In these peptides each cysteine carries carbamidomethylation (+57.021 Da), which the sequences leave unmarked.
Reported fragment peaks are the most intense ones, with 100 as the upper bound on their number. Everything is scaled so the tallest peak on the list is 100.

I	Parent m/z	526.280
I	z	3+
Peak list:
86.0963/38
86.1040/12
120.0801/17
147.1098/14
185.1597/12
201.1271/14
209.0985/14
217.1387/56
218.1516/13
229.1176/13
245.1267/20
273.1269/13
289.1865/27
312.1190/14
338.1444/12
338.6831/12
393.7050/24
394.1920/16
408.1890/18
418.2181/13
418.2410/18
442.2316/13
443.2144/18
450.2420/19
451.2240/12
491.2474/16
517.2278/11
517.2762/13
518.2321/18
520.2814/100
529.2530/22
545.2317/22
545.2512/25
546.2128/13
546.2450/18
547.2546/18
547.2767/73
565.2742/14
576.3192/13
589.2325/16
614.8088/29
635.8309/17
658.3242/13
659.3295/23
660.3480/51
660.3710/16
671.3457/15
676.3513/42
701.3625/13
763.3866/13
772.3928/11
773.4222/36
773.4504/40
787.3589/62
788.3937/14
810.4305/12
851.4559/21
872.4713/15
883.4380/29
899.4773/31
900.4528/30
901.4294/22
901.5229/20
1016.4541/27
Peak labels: Imm-L/I = 86.0963 | y2-NH3 = 201.1271 | y2 = 218.1516 | b5-H2O++ = 273.1269 | y3 = 289.1865 | b6++ = 338.6831 | b7-H2O++ = 393.7050 | b7-NH3++ = 394.1920 | b4-H2O = 408.1890 | y4 = 418.2410 | int LEEA = 443.2144 | b8-H2O++ = 450.2420 | prec-H2O+++ = 520.2814 | y5-H2O = 529.2530 | b5-H2O = 545.2512 | b5-NH3 = 546.2450 | y5 = 547.2767 | y10++ = 576.3192 | b11-H2O++ = 635.8309 | b6-H2O = 658.3242 | b6-NH3 = 659.3295 | y6 = 660.3480 | b12-H2O++ = 671.3457 | b6 = 676.3513 | y7 = 773.4504 | b7-NH3 = 787.3589 | b8-H2O = 899.4773 | b8-NH3 = 900.4528 | y8 = 901.5229
Possible identities:
1. QPAEHLQLLEEAAK (confidence 99%)
PTMs: none
Molecular formula: C69H113N19O23
Calculated monoisotopic mass: 1575.8257 Da
Matched intensity: 57%
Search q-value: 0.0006
Taxon: Homo sapiens
Order not fixed by the main ion series: Q1-E4, H5-L6, A13-K14

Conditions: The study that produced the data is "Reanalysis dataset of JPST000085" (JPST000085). Species of origin: Homo sapiens. Sample conditions: strain: 585A1 induced pluripotent stem cell line; material: cells. enzyme=trypsin. Analysis was carried out on TripleTOF 5600.